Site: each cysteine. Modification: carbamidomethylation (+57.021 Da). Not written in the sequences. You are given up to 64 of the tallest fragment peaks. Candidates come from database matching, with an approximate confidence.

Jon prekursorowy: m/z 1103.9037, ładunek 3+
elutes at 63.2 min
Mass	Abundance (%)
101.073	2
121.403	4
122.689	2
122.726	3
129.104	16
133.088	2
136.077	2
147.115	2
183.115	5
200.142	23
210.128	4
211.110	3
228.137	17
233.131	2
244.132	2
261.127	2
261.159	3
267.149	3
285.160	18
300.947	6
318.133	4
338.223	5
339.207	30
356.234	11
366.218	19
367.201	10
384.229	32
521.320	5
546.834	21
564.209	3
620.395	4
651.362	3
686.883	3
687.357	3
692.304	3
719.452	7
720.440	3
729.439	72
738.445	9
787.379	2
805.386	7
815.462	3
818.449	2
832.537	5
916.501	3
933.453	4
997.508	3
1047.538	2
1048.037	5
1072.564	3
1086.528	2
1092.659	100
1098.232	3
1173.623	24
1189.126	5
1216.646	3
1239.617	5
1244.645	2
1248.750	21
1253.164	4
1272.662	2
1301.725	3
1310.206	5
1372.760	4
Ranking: {"TTDMDKIQGLITGADDYVAKPFNPLEVMAR": "good, 90%"}
PTMs: none | Chemical formula: C145H233N37O47S2 | Monoisotopic mass: 3308.6421 Da | Explained intensity: 16% | Order taken from the database: T1-D3, M4-D5, G9-I11, T12-V18, P21-N23, P24-R30
Explained peaks:
m/z 101.073: immonium Q
m/z 136.077: immonium Y
m/z 318.133: b3
m/z 564.209: b5
m/z 651.362: y11^2
m/z 686.883: y12^2
m/z 692.304: b6
m/z 787.379: b7-H2O
m/z 805.386: b7
m/z 815.462: y7
m/z 933.453: b8
m/z 1047.538: y19^2
m/z 1048.037: y19^2 M+1
m/z 1086.528: b10-NH3
m/z 1098.232: precursor-NH3^3
m/z 1173.623: y10
m/z 1189.126: y22^2
m/z 1216.646: b11
m/z 1239.617: b23-NH3^2
m/z 1244.645: y23-NH3^2
m/z 1253.164: y23^2
m/z 1301.725: y11
m/z 1372.760: y12

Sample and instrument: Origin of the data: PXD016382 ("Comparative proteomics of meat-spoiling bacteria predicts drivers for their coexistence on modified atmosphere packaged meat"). Recorded for this sample: material: bacterial cells; medium: meat simulation medium; time: exponential growth phase. Proteolysis: trypsin. Note that the data were acquired on Q Exactive HF-X with HCD fragmentation.